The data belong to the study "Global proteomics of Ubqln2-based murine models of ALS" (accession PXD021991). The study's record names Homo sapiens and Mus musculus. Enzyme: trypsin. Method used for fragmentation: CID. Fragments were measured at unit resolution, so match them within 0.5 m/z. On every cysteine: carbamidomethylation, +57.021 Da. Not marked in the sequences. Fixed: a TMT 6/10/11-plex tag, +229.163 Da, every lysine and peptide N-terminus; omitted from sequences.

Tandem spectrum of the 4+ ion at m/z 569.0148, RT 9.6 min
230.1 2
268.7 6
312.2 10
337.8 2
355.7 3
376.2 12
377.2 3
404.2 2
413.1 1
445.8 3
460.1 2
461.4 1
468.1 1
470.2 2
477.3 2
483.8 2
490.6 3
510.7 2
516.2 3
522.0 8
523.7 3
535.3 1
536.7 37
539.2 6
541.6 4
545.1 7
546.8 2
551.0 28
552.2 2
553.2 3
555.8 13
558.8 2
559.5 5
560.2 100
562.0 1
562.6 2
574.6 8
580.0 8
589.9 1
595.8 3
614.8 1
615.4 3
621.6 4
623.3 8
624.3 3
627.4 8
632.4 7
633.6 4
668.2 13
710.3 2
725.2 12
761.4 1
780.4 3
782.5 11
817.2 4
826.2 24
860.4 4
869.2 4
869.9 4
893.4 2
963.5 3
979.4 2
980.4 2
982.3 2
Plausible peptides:
1. RDTDSDTQDANDSSCK [99%]
Modified residues: only the fixed ones
Elemental formula: C82[13C]8H147N25[15N]2O39S
Theoretical neutral mass: 2272.0279 Da
Precursor error: +1.0 ppm
Bonds covered: 9 of 15
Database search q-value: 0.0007
Labelled peaks: 376.2 [y1], 268.7 [y2^2+], 623.3 [y3], 312.2 [y3^2+], 355.7 [y4^2+], 627.4 [y9^2+], 574.6 [b8^2+], 632.4 [b9^2+], 668.2 [b10^2+], 725.2 [b11^2+], 782.5 [b12^2+], 826.2 [b13^2+], 869.2 [b14^2+], 377.2 [y1 isotope], 624.3 [y3 isotope]